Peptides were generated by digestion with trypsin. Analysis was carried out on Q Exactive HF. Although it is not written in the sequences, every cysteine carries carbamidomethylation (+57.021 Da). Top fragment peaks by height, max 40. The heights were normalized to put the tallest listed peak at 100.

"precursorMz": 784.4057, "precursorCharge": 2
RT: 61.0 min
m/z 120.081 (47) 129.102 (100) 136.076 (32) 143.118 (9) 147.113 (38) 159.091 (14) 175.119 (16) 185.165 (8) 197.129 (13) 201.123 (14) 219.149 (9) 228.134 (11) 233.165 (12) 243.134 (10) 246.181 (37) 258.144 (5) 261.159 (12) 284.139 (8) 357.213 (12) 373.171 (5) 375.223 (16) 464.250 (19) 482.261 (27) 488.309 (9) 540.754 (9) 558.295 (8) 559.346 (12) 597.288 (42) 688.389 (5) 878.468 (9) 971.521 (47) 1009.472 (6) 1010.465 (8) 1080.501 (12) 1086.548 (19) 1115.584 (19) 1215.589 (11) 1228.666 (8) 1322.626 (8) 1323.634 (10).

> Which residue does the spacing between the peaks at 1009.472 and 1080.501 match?
A difference of 71.029 is observed; it matches alanine (A), residue mass 71.037.

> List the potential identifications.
{"(pyro)-QLKEDPWEAIEVK": "99%"}

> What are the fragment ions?
147.11 → y1
246.18 → y2
375.22 → y3
488.31 → y4
559.35 → y5
688.39 → y6
971.52 → y8
1086.55 → y9
1215.59 → y10
482.26 → b4
597.29 → b5
1009.47 → b8
1080.50 → b9
540.75 → b9^2
1322.63 → b11
129.10 → y1-H2O
357.21 → y3-H2O
464.25 → b4-H2O
197.13 → a2
243.13 → int IE
258.14 → int KE
284.14 → int PW
373.17 → int KED
159.09 → immonium W
1323.63 → b11 isotope

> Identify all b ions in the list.
b4, b5, b8, b9 and b11.

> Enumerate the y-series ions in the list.
y1, y2, y3, y4, y5, y6, y8, y9 and y10.